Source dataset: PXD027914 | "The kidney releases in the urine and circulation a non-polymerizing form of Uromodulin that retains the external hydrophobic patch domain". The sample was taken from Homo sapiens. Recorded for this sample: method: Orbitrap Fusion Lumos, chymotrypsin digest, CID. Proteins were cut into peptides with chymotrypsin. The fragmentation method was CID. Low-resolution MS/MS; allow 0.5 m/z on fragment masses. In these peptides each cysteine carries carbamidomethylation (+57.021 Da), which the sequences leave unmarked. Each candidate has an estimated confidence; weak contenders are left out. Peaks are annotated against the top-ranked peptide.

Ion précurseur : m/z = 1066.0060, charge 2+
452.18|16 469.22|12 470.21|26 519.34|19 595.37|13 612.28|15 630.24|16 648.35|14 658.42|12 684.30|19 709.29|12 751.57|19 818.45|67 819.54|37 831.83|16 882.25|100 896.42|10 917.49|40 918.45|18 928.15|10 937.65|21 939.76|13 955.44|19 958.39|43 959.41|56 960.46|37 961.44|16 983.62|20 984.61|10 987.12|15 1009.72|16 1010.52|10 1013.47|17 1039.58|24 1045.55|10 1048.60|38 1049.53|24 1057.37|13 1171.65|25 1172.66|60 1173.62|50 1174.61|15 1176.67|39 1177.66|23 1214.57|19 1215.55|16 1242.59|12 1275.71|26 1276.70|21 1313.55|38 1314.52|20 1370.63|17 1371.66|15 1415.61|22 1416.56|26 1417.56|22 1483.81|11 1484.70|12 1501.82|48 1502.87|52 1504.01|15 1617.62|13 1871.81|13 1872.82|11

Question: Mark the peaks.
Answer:
ion	m/z
y5	519.34
y6 +E	648.35
y8 +GL	818.45
y9 +V	917.49
y10 +M	1048.60
y11 +K	1176.67
y12 +V	1275.71
y14 +PE	1501.82
y14++	751.57
y16++ +TC	882.25
y17++ +D	939.76
b5	470.21
b6 +C	630.24
b9 +PEV	955.44
b11 +KM	1214.57
b12 +V	1313.55
b13 +G	1370.63
b18	1871.81
b5-H2O	452.18
b6-H2O	612.28
b7-H2O	709.29
b14 or y14-H2O	1483.81
y8 isotope	819.54
y9 isotope	918.45
y10 isotope	1049.53
y11 isotope	1177.66
b11 isotope	1215.55
y12 isotope	1276.70
b12 isotope	1314.52
b13 isotope	1371.66
y14 isotope	1502.87
b18 isotope	1872.82

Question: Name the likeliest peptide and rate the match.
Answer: (-17.03)-QAADTCPEVKMVGLEGSDKL (99%)

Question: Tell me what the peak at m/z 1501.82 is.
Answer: m/z 1501.82: y14, the last 14 residues (PEVKMVGLEGSDKL), charge 1+.